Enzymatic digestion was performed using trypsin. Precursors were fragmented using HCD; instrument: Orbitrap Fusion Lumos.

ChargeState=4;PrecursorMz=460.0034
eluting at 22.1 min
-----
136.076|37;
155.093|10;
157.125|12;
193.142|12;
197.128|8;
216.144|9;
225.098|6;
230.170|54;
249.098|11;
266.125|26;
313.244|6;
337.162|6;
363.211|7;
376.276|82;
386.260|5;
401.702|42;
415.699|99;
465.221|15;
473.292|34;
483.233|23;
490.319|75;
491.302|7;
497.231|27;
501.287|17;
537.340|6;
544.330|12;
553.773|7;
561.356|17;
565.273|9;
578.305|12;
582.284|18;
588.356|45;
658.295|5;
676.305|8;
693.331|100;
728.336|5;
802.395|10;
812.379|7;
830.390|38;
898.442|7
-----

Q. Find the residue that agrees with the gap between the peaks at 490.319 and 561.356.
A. gap=71.037; residue=alanine (A); residue mass=71.037

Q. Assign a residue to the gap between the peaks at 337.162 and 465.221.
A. The match is glutamine (Q): gap 128.059, residue mass 128.059.

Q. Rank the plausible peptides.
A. HQAQIDHYLGLANK[TMT6plex] - secure, 99%

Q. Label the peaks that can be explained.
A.
376.276: y1
490.319: y2
561.356: y3
266.125: b2
337.162: b3
465.221: b4
578.305: b5
693.331: b6
830.390: b7
415.699: b7²⁺
497.231: b8²⁺
553.773: b9²⁺
582.284: b10²⁺
473.292: y2-NH3
544.330: y3-NH3
249.098: b2-NH3
676.305: b6-NH3
812.379: b7-H2O
802.395: a7
136.076: imm. Y
230.170: tag ion

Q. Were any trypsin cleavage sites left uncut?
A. It has none.

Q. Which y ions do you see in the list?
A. y1, y2 and y3.